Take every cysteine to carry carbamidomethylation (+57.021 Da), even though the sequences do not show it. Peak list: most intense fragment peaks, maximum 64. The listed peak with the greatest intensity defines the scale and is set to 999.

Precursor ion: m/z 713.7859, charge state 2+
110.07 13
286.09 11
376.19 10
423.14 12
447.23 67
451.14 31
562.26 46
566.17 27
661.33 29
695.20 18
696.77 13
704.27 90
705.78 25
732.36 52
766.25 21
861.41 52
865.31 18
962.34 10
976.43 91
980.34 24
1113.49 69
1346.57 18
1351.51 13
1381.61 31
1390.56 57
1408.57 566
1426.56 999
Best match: MGDEM[Oxidation]DAM[Oxidation]IPER
How sure: low
Lower-ranked matches: M[Oxidation]GDEMDAM[Oxidation]IPER - very low
The doubt is over which residue is modified.
Observed mass: 1425.557 Da
Fragment assignments (best match):
1426.56,precursor
976.43,y8-18
732.36,y6
661.33,y5
766.25,b7
695.20,b6
286.09,b3-18

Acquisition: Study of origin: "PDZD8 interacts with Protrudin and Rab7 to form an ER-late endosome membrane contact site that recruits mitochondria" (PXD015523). This sample is of Homo sapiens origin. Conditions of this sample: strain: HCT116; material: cells; treatment: DSP crosslinking; extract: immunoprecipitation, on-bead tryptic digest. The protease used was trypsin. The experiment used Q Exactive Plus as its mass spectrometer. Fragments with a clear isotope pattern were recalculated as singly charged ions.